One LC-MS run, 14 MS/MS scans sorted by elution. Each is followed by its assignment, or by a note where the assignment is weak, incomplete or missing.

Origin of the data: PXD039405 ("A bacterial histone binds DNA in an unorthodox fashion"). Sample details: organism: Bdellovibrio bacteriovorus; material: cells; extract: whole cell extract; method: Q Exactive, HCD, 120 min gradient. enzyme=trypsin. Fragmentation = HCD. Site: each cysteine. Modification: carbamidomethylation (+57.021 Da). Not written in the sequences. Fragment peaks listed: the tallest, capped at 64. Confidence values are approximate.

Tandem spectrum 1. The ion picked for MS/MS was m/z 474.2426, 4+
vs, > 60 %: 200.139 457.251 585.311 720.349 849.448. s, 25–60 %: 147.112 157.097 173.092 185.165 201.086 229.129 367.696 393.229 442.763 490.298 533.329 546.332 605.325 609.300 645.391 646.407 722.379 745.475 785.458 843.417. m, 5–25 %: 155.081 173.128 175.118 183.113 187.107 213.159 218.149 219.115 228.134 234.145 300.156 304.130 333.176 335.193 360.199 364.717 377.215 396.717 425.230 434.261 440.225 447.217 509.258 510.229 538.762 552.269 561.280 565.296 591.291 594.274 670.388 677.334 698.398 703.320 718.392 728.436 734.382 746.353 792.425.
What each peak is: 147.112 = y1 +K; 333.176 = y3 +GE; 447.217 = y4 +N; 677.334 = y6 +MV; 561.280 = y10(2+); 552.269 = b10(2+); 157.097 = a2
Ranking: {"SPNQVFVHGHLMVNGEK via the M+1 peak": "60%"}

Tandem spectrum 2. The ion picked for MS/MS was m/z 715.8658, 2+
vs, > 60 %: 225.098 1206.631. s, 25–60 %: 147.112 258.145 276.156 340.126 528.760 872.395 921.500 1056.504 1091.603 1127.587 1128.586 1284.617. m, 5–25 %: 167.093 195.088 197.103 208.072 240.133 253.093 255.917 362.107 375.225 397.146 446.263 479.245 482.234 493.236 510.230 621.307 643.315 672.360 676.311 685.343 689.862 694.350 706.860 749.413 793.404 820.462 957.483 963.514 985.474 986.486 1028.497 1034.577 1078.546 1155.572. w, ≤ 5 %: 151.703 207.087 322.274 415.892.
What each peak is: no assignments
Ranking: unassigned

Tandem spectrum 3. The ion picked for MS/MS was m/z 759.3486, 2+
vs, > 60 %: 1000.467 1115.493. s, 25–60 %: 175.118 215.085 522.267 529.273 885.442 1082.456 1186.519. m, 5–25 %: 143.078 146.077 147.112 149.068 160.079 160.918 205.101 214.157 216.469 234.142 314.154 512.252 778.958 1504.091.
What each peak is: 175.118 = y1 +R; 529.273 = y5; 885.442 = y9; 1000.467 = y10 +N(deam); 1115.493 = y11 +D; 215.085 = b2-H2O; 314.154 = b3-H2O; 205.101 = a2
Ranking: {"MTVADN(deam)GEGIPAADR": "90%"}
Modifications: deamidation on N6; Theoretical neutral mass: 1516.6828 Da; Error: -0.1 ppm; Share of listed intensity explained: 56%; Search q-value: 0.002; Protein: histidine kinase (B9G79_04175, A0A1Z3N5S2); Species: Bdellovibrio bacteriovorus

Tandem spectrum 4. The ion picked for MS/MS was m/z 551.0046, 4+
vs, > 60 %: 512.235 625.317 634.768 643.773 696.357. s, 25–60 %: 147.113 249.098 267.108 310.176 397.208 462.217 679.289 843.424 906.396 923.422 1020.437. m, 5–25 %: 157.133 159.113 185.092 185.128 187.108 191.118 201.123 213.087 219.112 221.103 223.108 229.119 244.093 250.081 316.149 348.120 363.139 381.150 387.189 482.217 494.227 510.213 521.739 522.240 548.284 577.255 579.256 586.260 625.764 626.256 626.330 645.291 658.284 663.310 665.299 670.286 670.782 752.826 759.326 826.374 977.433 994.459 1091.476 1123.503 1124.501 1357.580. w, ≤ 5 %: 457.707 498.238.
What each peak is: 147.113 = y1 +K; 310.176 = y2 +Y; 397.208 = y3 +S; 512.235 = y4 +D; 625.317 = y5 +I; 696.357 = y6 +A; 843.424 = y7 +F; 267.108 = b2 +EH; 381.150 = b3 +N; 457.707 = b7(2+); 586.260 = b9(2+) +EQ; 643.773 = b10(2+) +D; 1357.580 = b11 +A; 679.289 = b11(2+); 752.826 = b12(2+) +F; 494.227 = y4-H2O; 249.098 = b2-H2O; 363.139 = b3-H2O; 510.213 = b4-H2O; 577.255 = b9-H2O(2+); 634.768 = b10-H2O(2+); 670.286 = b11-H2O(2+); 670.782 = b11-NH3(2+); 157.133 = int. AI-CO; 185.128 = int. AI; 191.118 = int. AF-CO; 201.123 = int. ID-CO; 219.112 = int. AF; 229.119 = int. ID; 244.093 = int. QD; 316.149 = int. IDS; 387.189 = int. AIDS
Ranking: {"EHNFTREEQDAFAIDSYK via the M+1 peak": "99%"}
Modifications: none; Theoretical neutral mass: 2198.9869 Da; Share of listed intensity explained: 66%; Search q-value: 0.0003; Protein: Acetyl-CoA acetyltransferase (B9G79_08670, A0A1Z3N832); Species: Bdellovibrio bacteriovorus

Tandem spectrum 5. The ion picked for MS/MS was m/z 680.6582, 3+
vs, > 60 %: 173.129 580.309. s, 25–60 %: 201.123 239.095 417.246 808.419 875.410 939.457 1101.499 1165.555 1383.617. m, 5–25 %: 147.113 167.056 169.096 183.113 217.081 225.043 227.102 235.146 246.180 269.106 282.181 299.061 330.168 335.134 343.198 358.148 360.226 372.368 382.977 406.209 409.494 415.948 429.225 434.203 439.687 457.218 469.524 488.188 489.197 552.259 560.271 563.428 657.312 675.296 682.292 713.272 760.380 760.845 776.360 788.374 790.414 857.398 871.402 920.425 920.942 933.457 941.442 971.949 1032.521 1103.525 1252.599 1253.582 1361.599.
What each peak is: 147.113 = y1 +K; 246.180 = y2 +V; 360.226 = y3 +N; 417.246 = y4 +G; 580.309 = y5 +Y; 808.419 = y7 +EV; 939.457 = y8 +M; 1165.555 = y10 +PE; 1252.599 = y11 +S; 1383.617 = y12 +M; 760.845 = y13(2+) +H; 920.425 = y16(2+) +VGY; 201.123 = b2 +VT; 788.374 = b7; 875.410 = b8 +S; 1101.499 = b10 +PE; 1361.599 = b12 +ME; 343.198 = y3-NH3; 790.414 = y7-H2O; 183.113 = b2-H2O; 282.181 = b3-H2O; 857.398 = b8-H2O; 173.129 = a2; 760.380 = a7; 227.102 = int. PE; 269.106 = int. HM; 335.134 = int. YGN; 358.148 = int. GYH; 434.203 = int. VYGN; 457.218 = int. VGYH; 489.197 = int. EMEV
Ranking: {"VTVGYHMSPEMEVYGNVK": "99%"}
Modifications: none; Theoretical neutral mass: 2038.9492 Da; Error: +1.7 ppm; Share of listed intensity explained: 69%; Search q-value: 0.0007; Protein: Major outer membrane protein (Bd0427, Q6MQN4); Species: Bdellovibrio bacteriovorus

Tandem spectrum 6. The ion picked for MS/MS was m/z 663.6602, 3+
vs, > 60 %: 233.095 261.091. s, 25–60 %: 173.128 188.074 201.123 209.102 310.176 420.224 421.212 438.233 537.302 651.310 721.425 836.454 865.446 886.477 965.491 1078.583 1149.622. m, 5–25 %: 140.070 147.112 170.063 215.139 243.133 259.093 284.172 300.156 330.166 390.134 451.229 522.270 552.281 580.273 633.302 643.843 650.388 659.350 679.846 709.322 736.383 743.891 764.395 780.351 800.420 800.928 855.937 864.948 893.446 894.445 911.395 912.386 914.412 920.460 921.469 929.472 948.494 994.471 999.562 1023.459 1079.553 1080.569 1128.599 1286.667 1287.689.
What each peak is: 147.112 = y1 +K; 310.176 = y2 +Y; 438.233 = y3 +Q; 537.302 = y4 +V; 650.388 = y5 +I; 721.425 = y6 +A; 836.454 = y7 +N(deam); 965.491 = y8 +E; 1078.583 = y9 +I; 1149.622 = y10 +A; 1286.667 = y11 +H; 643.843 = y11(2+); 743.891 = y13(2+) +EA; 800.420 = y14(2+) +L; 864.948 = y15(2+) +E; 929.472 = y16(2+) +E; 261.091 = b2 +ME; 390.134 = b3 +E; 911.395 = b8; 420.224 = y3-H2O; 421.212 = y3-NH3; 855.937 = y15-H2O(2+); 920.460 = y16-H2O(2+); 233.095 = a2; 209.102 = int. AH; 215.139 = int. EL-CO; 243.133 = int. EL; 259.093 = int. EE; 300.156 = int. N(deam)AI; 451.229 = int. LEAH; 800.928 = y14(2+) 13C; 865.446 = y15(2+) 13C
Ranking: {"MEELEAHAIEN(deam)AIVQYK": "99%"}
Modifications: deamidation on N11; Theoretical neutral mass: 1987.9561 Da; Error: +1.3 ppm; Share of listed intensity explained: 64%; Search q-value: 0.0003

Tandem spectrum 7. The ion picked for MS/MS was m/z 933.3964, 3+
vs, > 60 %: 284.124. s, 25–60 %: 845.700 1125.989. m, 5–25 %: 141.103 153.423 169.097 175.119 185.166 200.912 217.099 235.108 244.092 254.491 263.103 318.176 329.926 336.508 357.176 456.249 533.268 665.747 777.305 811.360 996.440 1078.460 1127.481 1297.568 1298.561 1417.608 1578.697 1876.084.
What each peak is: 318.176 = y3 +GNK; 533.268 = y5 +SQ; 811.360 = y7 +YD; 1125.989 = y20(2+); 263.103 = b2 +FD; 235.108 = a2; 284.124 = int. DPA
Ranking: {"FDPADPYSTSHYSTGVEMYDSQGNK via the M+2 peak": "90%"}
Modifications: none; Theoretical neutral mass: 2795.1657 Da; Share of listed intensity explained: 39%; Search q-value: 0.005; Protein: Flagellar hook protein FlgE (flgE, Q6MHY9); Species: Bdellovibrio bacteriovorus

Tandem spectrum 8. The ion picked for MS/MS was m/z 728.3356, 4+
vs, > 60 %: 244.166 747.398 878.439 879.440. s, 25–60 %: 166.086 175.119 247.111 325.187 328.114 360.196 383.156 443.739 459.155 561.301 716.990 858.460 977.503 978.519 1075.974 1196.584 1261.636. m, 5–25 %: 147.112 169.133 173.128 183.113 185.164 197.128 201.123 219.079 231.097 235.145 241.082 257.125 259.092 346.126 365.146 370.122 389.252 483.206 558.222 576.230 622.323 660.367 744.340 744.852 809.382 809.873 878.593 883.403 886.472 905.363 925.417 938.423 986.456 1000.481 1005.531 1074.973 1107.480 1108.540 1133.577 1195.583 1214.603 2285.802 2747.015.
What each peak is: 175.119 = y1 +R; 886.472 = y7; 443.739 = y7(2+); 744.340 = y12(2+); 809.873 = y13(2+) +M; 1074.973 = y18(2+); 716.990 = y18(3+); 247.111 = b2 +VM(ox); 360.196 = b3 +L; 183.113 = b2-CH4SO
Ranking: {"VM(ox)LVSTNPGFNDMHDSFDPISEERR via the M+1 peak": "90%"}
Modifications: oxidation on M2; Theoretical neutral mass: 2908.3120 Da; Share of listed intensity explained: 17%; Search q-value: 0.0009; Protein: Predicted hydrolase or acyltransferase (Bd3483, Q6MHQ7); Species: Bdellovibrio bacteriovorus

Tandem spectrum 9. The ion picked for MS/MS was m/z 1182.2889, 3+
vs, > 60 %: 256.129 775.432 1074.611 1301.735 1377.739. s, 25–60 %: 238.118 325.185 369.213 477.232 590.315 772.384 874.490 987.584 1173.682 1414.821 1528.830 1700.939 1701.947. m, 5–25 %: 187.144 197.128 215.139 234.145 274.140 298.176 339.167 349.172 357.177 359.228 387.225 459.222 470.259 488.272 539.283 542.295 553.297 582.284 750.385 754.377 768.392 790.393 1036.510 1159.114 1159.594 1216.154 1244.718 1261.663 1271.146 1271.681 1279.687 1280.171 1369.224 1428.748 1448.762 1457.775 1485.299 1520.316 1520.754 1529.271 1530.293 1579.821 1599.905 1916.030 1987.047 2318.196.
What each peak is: no assignments
Ranking: unassigned

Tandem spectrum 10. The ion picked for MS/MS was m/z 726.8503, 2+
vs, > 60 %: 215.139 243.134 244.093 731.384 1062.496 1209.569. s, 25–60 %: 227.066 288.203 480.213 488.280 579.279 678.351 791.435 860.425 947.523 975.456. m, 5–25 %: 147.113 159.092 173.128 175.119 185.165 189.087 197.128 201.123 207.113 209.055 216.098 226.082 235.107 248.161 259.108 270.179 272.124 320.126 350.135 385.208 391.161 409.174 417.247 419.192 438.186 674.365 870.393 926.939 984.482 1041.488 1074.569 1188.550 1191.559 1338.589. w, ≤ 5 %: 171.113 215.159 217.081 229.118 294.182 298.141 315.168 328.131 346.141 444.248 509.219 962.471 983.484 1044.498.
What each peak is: 175.119 = y1 +R; 288.203 = y2 +I; 417.247 = y3 +E; 488.280 = y4 +A; 674.365 = y5 +W; 731.384 = y6 +G; 860.425 = y7 +E; 975.456 = y8 +D; 1062.496 = y9 +S; 1209.569 = y10 +F; 1338.589 = y11 +E; 243.134 = b2 +LE; 1191.559 = y10-H2O; 215.139 = a2; 207.113 = int. FS-CO; 235.107 = int. FS; 350.135 = int. FSD; 159.092 = immonium W
Ranking: {"LEFSDEGWAEIR via the M+1 peak": "90%"}
Modifications: none; Theoretical neutral mass: 1450.6729 Da; Share of listed intensity explained: 50%; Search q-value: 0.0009; Protein: Na/Pi-cotransporter family protein (B9G79_08085, A0A1Z3N7S0); Species: Bdellovibrio bacteriovorus

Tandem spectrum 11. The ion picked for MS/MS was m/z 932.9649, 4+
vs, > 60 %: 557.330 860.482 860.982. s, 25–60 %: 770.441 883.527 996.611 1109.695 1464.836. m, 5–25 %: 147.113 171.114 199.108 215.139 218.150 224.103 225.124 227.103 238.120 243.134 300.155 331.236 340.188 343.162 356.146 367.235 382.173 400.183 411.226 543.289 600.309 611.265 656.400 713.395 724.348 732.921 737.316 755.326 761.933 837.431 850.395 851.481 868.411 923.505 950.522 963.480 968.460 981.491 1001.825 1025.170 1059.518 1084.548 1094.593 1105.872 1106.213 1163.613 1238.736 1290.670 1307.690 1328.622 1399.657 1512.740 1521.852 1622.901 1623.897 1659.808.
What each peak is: 543.289 = y5; 600.309 = y6 +G; 713.395 = y7 +I; 1084.548 = y10 +AYH; 1328.622 = y12 +DE; 1399.657 = y13 +A; 1512.740 = y14 +L; 1659.808 = y15 +F; 1105.872 = y31(3+); 243.134 = b2 +EL; 300.155 = b3 +G; 225.124 = b2-H2O; 215.139 = a2; 1106.213 = y31(3+) 13C
Ranking: {"ELGIGSVAVFSDADRDSLHVFLADEAYHIGPSPSR via the M+1 peak": "90%"}
Modifications: none; Theoretical neutral mass: 3726.8278 Da; Share of listed intensity explained: 13%; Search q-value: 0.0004; Protein: Acetyl-CoA carboxylase biotin carboxylase subunit (B9G79_00425, A0A1Z3N3U8); Species: Bdellovibrio bacteriovorus

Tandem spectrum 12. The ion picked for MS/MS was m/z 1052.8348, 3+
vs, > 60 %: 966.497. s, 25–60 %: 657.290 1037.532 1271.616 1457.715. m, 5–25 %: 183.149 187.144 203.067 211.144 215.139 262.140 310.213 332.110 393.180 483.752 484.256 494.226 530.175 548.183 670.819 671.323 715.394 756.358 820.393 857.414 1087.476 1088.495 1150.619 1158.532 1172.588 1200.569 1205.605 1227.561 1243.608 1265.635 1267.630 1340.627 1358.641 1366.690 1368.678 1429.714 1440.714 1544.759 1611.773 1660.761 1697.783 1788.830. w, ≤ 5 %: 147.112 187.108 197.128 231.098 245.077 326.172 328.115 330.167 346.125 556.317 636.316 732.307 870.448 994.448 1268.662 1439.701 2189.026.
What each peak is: 147.112 = y1 +K; 262.140 = y2 +D; 393.180 = y3 +M; 494.226 = y4 +T; 657.290 = y5 +Y; 756.358 = y6 +V; 966.497 = y8 +PL; 483.752 = y8(2+); 1037.532 = y9 +A; 1150.619 = y10 +L; 1265.635 = y11 +D; 1366.690 = y12 +T; 1697.783 = y15 +SDE; 215.139 = b2 +IT; 1087.476 = b9; 1200.569 = b10 +L; 1271.616 = b11 +A; 636.316 = b11(2+); 1358.641 = b12 +S; 1457.715 = b13 +V; 1544.759 = b14 +S; 1788.830 = b16 +DE; 2189.026 = b20; 197.128 = b2-H2O; 326.172 = b3-H2O; 1340.627 = b12-H2O; 670.819 = b12-H2O(2+); 1439.701 = b13-H2O; 187.144 = a2; 1243.608 = a11; 1429.714 = a13; 183.149 = int. PL-CO; 187.108 = int. SV; 203.067 = int. SD; 211.144 = int. PL; 231.098 = int. TE; 245.077 = int. ED; 310.213 = int. PLV; 328.115 = int. DET-H2O; 330.167 = int. TDL; 332.110 = int. SDE; 346.125 = int. DET; 484.256 = y8(2+) 13C; 671.323 = b12-H2O(2+) 13C; 1440.714 = b13-H2O 13C
Ranking: {"ITEEDVDRELASVSDETDLAPLVYTMDK via the M+2 peak": "99%"}
Modifications: none; Theoretical neutral mass: 3153.4911 Da; Share of listed intensity explained: 82%; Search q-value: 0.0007; Protein: Flagellar protein FliL (fliL, Q6MNZ6); Species: Bdellovibrio bacteriovorus

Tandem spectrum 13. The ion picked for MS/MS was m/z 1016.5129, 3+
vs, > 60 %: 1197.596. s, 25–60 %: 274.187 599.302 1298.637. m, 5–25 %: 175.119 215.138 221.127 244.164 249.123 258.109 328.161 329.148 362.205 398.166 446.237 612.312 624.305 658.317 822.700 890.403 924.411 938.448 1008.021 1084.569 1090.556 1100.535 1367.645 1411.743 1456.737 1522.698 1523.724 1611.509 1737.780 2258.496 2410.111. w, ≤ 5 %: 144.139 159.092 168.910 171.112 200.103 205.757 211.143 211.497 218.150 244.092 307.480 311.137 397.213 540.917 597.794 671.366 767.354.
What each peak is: 175.119 = y1 +R; 274.187 = y2 +V; 446.237 = y4 +GD; 658.317 = y6 +PD; 890.403 = y8 +MT; 1100.535 = y10 +PL; 1197.596 = y11 +P; 599.302 = y11(2+); 1298.637 = y12 +T; 1411.743 = y13 +L; 249.123 = b2 +TF; 362.205 = b3 +L; 938.448 = b8; 1522.698 = b13; 221.127 = a2; 200.103 = int. QA; 211.143 = int. PL; 215.138 = int. LT; 258.109 = int. EQ; 311.137 = int. AEQ-H2O; 328.161 = int. QQA; 329.148 = int. AEQ
Ranking: {"TFLTAEQFQQAQEILTPPLMTPDGDVR via the M+1 peak": "99%"}
Modifications: none; Theoretical neutral mass: 3045.5117 Da; Share of listed intensity explained: 69%; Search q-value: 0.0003; Protein: Protein-PII uridylyltransferase (B9G79_09310, A0A1Z3N8I9); Species: Bdellovibrio bacteriovorus

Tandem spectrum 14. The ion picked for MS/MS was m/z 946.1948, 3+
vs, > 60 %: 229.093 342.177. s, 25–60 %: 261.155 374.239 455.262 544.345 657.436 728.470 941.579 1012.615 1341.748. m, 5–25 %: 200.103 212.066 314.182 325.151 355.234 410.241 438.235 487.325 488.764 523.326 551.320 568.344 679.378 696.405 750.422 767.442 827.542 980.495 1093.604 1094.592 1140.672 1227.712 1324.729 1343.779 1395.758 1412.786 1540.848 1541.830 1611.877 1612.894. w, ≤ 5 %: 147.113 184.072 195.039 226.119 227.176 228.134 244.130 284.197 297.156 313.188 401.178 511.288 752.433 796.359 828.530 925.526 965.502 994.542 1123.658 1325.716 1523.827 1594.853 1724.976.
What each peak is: 147.113 = y1 +K; 261.155 = y2 +N; 374.239 = y3 +L; 487.325 = y4 +L; 544.345 = y5 +G; 657.436 = y6 +L; 728.470 = y7 +A; 827.542 = y8 +V; 941.579 = y9 +N; 1012.615 = y10 +A; 1140.672 = y11 +Q; 1227.712 = y12 +S; 1341.748 = y13 +N; 1412.786 = y14 +A; 1540.848 = y15 +Q; 1611.877 = y16 +A; 1724.976 = y17 +L; 229.093 = b2 +NN; 342.177 = b3 +I; 455.262 = b4 +L; 568.344 = b5 +L; 696.405 = b6 +Q; 767.442 = b7 +A; 244.130 = y2-NH3; 1123.658 = y11-NH3; 1324.729 = y13-NH3; 1395.758 = y14-NH3; 1523.827 = y15-NH3; 1594.853 = y16-NH3; 212.066 = b2-NH3; 325.151 = b3-NH3; 438.235 = b4-NH3; 551.320 = b5-NH3; 679.378 = b6-NH3; 750.422 = b7-NH3; 994.542 = b10-H2O; 1093.604 = b11-H2O; 1094.592 = b11-NH3; 314.182 = a3; 200.103 = int. QA; 227.176 = int. IL; 228.134 = int. NI; 284.197 = int. VLA; 313.188 = int. LQA; 355.234 = int. LLQ; 401.178 = int. QANS; 1612.894 = y16 13C
Ranking: {"NNILLQAGTSVLAQANSQANVALGLLNK via the M+1 peak": "99%"}
Modifications: none; Theoretical neutral mass: 2834.5614 Da; Share of listed intensity explained: 90%; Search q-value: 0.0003; Protein: Flagellin (fliC3, Q6H8R4); Species: Bdellovibrio bacteriovorus